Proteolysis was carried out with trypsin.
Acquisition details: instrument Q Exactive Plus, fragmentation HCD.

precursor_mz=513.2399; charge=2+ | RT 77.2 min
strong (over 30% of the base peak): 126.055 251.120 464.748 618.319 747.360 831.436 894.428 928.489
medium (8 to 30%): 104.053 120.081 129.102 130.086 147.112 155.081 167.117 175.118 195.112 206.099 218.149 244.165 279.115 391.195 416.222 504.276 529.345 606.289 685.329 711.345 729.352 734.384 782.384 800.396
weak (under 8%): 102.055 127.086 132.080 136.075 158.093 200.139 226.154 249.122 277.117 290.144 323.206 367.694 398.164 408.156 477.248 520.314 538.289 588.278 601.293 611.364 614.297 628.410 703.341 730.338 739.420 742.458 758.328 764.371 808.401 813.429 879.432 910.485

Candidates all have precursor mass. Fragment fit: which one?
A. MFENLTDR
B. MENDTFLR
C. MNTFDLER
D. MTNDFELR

A - MFENLTDR. In terms of matched b and y ions, the counts are 9 for A, 2 for B, 2 for C and 2 for D.

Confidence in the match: 99%
Ions assigned: 102.06 immonium E, 104.05 immonium M, 120.08 immonium F, 158.09 y1-NH3, 175.12 y1, 251.12 a2, 279.12 b2, 290.14 y2, 391.20 y3, 408.16 b3, 504.28 y4, 601.29 y5-NH3, 618.32 y5, 729.35 y6-H2O, 730.34 y6-NH3, 747.36 y6, 894.43 y7